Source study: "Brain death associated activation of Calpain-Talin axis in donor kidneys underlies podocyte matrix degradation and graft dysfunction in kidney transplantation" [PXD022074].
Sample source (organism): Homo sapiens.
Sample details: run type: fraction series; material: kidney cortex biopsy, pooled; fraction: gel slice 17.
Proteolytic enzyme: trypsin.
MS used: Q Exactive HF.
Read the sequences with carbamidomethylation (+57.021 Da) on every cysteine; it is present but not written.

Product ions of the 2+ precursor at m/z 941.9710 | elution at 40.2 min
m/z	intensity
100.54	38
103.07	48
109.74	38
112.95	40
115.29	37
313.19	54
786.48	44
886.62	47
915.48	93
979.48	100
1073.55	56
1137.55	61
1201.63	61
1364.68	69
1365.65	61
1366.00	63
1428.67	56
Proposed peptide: ALQAAYGASAPSM[Oxidation]TSATLR, possible
Precursor neutral mass: 1881.927 Da
What each peak is: y9 = 979.48 | y11 +SA = 1137.55 | y14 +YGA = 1428.67 | b3 +ALQ = 313.19 | y14-CH4SO = 1364.68